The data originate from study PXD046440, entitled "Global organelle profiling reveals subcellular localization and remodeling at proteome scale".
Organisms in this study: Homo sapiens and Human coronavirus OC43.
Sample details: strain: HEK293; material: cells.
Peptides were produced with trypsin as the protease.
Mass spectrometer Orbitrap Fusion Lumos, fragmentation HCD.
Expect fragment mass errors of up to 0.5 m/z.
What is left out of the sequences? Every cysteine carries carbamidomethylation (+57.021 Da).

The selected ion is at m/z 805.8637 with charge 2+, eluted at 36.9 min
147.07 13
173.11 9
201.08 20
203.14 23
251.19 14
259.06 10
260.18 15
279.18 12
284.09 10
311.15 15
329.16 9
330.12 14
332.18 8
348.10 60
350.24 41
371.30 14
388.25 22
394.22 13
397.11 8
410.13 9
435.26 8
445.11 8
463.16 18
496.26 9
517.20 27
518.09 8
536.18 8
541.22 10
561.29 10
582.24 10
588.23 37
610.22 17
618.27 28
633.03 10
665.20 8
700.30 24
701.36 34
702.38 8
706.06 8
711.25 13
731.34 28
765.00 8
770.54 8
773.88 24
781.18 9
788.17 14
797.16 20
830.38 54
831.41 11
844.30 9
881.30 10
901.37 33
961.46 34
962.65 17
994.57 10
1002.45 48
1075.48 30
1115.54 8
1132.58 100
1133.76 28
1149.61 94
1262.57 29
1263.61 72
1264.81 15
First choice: AEM(ox)MGNMELAEQLK, 99%
Molecular formula: C65H111N17O24S3
Calculated monoisotopic mass: 1609.7150 Da
Matched intensity: 49%
Bonds covered: 13 of 13
From protein: CWF19-like protein 2 (CWF19L2, Q2TBE0)
Organism: Homo sapiens
Fragment ions: 1132.58 is y10 | 1263.61 is y11 | 348.10 is b3 | 830.38 is y7 | 588.23 is y5 | 961.46 is y8 | 701.36 is y6 | 1075.48 is y9 | 1133.76 is y10 isotope | 517.20 is y4 | 388.25 is y3 | 201.08 is b2 | 962.65 is y8 isotope | 260.18 is y2 | 1264.81 is y11 isotope | 330.12 is b3-18 | 147.07 is y1 | 831.41 is y7 isotope | 781.18 is b7 | 173.11 is a2 | 702.38 is y6 isotope | 706.06 is y12^2 | 536.18 is b5 | 770.54 is y13^2 | 1115.54 is y10-17